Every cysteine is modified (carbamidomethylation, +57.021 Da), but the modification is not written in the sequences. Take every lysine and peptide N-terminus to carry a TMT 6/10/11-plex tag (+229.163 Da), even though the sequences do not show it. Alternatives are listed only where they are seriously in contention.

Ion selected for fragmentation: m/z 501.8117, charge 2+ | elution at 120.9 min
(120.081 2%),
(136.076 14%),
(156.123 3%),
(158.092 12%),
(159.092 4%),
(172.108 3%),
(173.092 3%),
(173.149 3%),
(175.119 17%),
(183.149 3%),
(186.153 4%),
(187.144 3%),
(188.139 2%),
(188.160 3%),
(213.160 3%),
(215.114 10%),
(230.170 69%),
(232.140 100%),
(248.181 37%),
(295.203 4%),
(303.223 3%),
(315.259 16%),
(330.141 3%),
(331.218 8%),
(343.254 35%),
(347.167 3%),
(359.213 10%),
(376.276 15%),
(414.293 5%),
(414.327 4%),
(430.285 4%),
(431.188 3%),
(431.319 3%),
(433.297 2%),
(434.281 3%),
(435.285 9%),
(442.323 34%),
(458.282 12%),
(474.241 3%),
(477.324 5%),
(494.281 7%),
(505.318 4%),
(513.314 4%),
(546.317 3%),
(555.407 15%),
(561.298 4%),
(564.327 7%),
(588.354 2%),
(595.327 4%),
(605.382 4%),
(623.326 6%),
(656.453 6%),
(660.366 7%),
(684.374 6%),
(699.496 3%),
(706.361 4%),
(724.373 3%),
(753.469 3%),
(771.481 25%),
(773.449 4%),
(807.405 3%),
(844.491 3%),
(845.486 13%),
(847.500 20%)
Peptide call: LVITDGR
P(correct): 99%
Modified residues: only the fixed ones
Theoretical neutral mass: 1001.6072 Da
Precursor error: +1.6 ppm
Intensity explained: 58%
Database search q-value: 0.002
Neutral mass: 1001.609 Da
Interpreted peaks: {"y1-17": 158.092, "y1": 175.119, "VI internal": 213.160, "y2-17": 215.114, "cleaved tag": 230.170, "y2": 232.140, "a1": 315.259, "y3-17": 330.141, "b1": 343.254, "y3": 347.167, "a2": 414.327, "y4-17": 431.188, "b2": 442.323, "b3": 555.407, "y5": 561.298, "b4": 656.453, "y6": 660.366, "b5-18": 753.469, "b5": 771.481}

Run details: Species of origin: Homo sapiens. Recorded for this sample: material: lung tissue; clinical group: never-smoker lung adenocarcinoma without EGFR or ALK alteration; extract: tryptic peptides, high-pH reversed-phase fraction, global proteome; fraction: 8. The proteins were cleaved with trypsin. Instrument: Q Exactive; fragmentation: HCD.